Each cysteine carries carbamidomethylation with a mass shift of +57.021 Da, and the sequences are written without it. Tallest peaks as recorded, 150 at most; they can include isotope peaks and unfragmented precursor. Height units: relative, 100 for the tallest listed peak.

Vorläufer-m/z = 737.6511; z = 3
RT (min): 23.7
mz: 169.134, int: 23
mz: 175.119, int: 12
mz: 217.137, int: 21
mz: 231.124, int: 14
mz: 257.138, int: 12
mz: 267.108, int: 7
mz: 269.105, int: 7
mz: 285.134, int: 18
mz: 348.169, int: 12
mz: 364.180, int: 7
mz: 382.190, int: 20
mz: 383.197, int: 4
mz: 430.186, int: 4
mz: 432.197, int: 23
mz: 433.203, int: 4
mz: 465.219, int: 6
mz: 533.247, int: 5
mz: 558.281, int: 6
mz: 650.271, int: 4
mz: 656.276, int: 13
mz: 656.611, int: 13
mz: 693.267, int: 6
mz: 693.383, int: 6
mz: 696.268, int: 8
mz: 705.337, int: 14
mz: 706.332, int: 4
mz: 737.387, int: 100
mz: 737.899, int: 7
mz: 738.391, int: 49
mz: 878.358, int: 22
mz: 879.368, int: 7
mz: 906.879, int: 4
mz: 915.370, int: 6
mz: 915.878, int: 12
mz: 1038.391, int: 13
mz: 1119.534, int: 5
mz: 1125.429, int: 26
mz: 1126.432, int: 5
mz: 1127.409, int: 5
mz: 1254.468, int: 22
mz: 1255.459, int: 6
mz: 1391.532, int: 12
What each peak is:
175.119,y1 +R
432.197,y3 +PC
533.247,y4 +T
693.267,y5 +C
878.358,y7 +GQ
1038.391,y8 +C
1125.429,y9 +S
1254.468,y10 +E
1391.532,y11 +H
696.268,y11++
915.370,y14++ +FYK
656.276,y15+++ +H
382.190,b3 +LMH
906.879,y14-NH3++
364.180,b3-H2O
217.137,a2
257.138,internal HF-CO
267.108,internal HE
269.105,internal MH
285.134,internal HF
383.197,b3 M+1
433.203,y3 M+1
656.611,y15+++ M+1
879.368,y7 M+1
915.878,y14++ M+1
1126.432,y9 M+1
Rank 1: LMHFYKHESCGQCTPCR
Confidence: 99%
Monoisotopic mass: 2209.9278 Da
Bonds covered: 11 of 16
From protein: NADH dehydrogenase [ubiquinone] flavoprotein 1, mitochondrial (DPMN_073525, A0A9D4BZA5)
Position in protein: 342-358
Taxon: Dreissena polymorpha

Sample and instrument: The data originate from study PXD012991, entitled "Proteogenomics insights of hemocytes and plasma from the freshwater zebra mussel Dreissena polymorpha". Source species: Dreissena polymorpha. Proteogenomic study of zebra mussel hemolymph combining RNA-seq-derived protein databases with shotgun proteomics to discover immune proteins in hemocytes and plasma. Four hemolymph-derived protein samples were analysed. Peptides were produced with trypsin as the protease. The mass spectrometer used for acquisition was Q Exactive.